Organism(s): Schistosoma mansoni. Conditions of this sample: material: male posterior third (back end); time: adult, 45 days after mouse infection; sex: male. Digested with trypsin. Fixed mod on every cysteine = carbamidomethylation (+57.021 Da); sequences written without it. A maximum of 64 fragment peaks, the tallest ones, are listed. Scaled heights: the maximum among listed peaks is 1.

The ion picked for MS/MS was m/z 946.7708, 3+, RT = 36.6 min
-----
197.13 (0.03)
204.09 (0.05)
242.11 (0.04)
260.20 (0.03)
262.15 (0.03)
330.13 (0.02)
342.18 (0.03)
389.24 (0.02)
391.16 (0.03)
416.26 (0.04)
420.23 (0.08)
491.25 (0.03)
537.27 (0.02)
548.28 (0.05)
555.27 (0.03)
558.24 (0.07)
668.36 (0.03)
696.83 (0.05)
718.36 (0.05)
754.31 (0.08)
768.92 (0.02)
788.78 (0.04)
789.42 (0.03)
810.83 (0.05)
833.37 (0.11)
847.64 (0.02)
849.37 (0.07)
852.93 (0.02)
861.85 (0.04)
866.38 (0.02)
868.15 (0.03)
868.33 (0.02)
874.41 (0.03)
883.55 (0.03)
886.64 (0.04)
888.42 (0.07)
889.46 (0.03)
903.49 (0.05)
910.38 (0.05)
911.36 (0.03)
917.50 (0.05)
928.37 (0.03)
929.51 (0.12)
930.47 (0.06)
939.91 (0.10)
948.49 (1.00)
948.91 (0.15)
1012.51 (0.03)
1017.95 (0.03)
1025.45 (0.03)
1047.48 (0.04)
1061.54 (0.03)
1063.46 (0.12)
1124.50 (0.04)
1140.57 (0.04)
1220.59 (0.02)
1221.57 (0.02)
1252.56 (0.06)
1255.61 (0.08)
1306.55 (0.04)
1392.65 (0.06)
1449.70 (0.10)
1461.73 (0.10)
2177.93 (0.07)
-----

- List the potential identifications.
  TSAENNHSSPVQHTQSNTEQIQCIK (high)

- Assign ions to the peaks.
  y2 (260.20), y3 (420.23), y4 (548.28), y6 (789.42), y10 (1220.59), y12 (1449.70), b7 (754.31), b9 (928.37), b10 (1025.45), b11 (1124.50), b12 (1252.56), b20 (2177.93), b3-H2O (242.11), b9-H2O (910.38), b9-NH3 (911.36)